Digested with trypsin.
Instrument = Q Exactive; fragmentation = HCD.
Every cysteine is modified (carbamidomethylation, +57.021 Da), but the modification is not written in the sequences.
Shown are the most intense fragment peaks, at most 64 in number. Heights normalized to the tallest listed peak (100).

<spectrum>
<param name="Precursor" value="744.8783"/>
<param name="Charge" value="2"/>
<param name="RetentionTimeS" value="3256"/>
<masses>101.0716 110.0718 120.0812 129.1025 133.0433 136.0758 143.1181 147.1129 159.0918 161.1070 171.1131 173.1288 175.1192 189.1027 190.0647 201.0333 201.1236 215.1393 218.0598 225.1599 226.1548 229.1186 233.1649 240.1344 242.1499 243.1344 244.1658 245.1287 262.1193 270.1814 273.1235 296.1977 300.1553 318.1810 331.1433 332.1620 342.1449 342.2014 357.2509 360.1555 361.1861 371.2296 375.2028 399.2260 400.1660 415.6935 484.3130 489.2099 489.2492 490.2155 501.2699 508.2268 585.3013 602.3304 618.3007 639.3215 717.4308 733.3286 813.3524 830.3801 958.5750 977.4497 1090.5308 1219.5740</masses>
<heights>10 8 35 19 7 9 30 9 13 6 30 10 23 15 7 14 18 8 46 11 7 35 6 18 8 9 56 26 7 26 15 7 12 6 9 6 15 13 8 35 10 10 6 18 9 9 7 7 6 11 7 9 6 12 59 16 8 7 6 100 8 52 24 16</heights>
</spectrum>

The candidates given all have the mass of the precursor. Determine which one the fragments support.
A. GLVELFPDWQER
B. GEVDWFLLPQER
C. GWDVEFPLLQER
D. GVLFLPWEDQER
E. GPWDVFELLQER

GLVELFPDWQER, option A. The matched b and y ions number 11 for A, 1 for B, 1 for C, 3 for D and 1 for E.

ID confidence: 99%
Identified fragments: 175.12 = y1, 618.30 = y4, 733.33 = y5, 830.38 = y6, 415.69 = y6++, 977.45 = y7, 1090.53 = y8, 1219.57 = y9, 171.11 = b2, 270.18 = b3, 399.23 = b4, 813.35 = y6-NH3, 143.12 = a2, 371.23 = a4, 201.12 = internal VE-CO, 215.14 = internal EL-CO, 229.12 = internal VE, 243.13 = internal EL, 245.13 = internal FP, 342.20 = internal LVE, 360.16 = internal FPD, 101.07 = Imm-Q, 120.08 = Imm-F, 159.09 = Imm-W
Another precursor seems to contribute: GCLSLLQVNFIPK (2+), giving 147.11 = y1, 218.06 = b2, 244.17 = y2, 331.14 = b3, 357.25 = y3, 717.43 = y6, 958.58 = y8